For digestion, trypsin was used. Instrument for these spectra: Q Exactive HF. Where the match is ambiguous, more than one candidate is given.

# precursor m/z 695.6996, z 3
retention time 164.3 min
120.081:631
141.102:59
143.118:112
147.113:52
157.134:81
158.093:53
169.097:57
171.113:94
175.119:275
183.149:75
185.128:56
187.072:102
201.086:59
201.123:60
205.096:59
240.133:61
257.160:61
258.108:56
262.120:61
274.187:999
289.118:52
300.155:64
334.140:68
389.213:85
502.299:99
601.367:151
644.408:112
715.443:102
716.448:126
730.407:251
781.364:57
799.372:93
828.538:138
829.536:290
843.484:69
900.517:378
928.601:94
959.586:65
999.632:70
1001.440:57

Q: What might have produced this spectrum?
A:
  APAINMNSMAALGIEVIDVR [near certain]

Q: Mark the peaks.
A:
141.10  a2
143.12  internal-LG-CO
157.13  internal-AI-CO
158.09  y1-NH3
169.10  b2
171.11  internal-LG
175.12  y1
185.13  internal-AI
240.13  b3
257.16  y2-NH3
274.19  y2
300.16  internal-GIE
389.21  y3
502.30  y4
601.37  y5
730.41  y6
781.36  b8-H2O
799.37  b8
843.48  y7
900.52  y8
1001.44  b10

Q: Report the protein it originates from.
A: Protein HflC (hflC, B4F269, Proteus mirabilis), residues 186 to 205.